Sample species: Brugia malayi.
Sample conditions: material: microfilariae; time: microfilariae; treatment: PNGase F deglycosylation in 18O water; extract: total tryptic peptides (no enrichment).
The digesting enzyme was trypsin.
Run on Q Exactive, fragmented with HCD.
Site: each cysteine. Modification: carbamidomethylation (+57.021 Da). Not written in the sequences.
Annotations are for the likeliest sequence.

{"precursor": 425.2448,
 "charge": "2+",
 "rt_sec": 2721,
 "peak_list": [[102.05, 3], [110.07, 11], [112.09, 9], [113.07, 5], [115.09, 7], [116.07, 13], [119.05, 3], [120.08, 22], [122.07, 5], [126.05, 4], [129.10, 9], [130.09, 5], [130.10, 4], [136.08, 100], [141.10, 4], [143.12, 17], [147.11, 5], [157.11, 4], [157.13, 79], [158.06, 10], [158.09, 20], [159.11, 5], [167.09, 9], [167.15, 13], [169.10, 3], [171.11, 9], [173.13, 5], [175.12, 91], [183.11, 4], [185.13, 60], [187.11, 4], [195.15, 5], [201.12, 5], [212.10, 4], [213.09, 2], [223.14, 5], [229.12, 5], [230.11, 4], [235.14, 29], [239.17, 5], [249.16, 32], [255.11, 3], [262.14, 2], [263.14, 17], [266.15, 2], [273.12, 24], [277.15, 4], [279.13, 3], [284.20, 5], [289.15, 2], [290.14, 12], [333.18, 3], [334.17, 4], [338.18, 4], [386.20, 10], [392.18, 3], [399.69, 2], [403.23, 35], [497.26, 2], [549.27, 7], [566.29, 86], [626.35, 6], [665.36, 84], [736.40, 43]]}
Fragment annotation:
immonium R-NH3	112.09
immonium Y	136.08
internal AV-CO	143.12
y1-H2O	157.11
a2	157.13
y1-NH3	158.09
internal AV	171.11
y1	175.12
b2	185.13
internal ID-CO	201.12
internal ID	229.12
internal VY-CO	235.14
internal YI-CO	249.16
internal VY	263.14
y2-NH3	273.12
internal YI	277.15
b3	284.20
y2	290.14
y5++	333.18
internal AVY	334.17
y3-NH3	386.20
internal YID	392.18
y3	403.23
y4-NH3	549.27
y4	566.29
y5	665.36
y6	736.40
Peptide call: LAVYIDR
ID confidence: 99%
Modifications: none
Molecular formula: C39H64N10O11
Calculated mass: 848.4756 Da
Share of listed intensity explained: 79%
Cleavages seen: 6 of 6
Observed mass: 848.475 Da
Residues whose order the peaks leave open: none